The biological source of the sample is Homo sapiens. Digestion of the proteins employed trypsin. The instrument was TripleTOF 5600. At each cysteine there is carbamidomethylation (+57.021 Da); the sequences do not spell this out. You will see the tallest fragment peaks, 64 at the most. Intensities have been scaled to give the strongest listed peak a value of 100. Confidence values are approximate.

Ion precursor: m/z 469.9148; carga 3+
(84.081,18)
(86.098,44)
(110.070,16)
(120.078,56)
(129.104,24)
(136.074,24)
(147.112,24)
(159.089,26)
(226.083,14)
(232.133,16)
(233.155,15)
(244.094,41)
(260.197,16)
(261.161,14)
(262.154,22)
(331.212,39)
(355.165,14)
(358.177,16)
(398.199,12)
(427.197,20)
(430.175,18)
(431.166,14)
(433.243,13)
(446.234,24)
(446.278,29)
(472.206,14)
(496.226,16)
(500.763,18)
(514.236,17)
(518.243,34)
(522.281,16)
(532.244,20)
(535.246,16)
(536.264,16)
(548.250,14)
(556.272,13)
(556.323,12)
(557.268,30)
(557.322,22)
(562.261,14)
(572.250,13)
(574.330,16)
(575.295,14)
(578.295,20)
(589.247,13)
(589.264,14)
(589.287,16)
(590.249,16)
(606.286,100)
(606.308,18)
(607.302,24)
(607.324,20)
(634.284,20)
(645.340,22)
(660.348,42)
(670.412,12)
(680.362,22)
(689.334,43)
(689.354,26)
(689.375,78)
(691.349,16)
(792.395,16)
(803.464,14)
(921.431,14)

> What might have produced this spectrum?
KYENAIDQWLK - firm

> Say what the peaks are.
147.112 → y(1)
260.197 → y(2)
446.278 → y(3)
574.330 → y(4)
689.354 → y(5)
535.246 → b(4)
606.286 → b(5)
556.323 → y(4)-H2O
589.264 → b(5)-NH3
84.081 → imm(K-NH3)
86.098 → imm(L/I)
136.074 → imm(Y)
159.089 → imm(W)

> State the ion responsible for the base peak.
Ion b(5) is the peak at m/z 606.286: the first 5 residues (KYENA), charge 1+.

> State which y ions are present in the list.
y1, y2, y3, y4 and y5.

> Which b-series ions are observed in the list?
b4 and b5.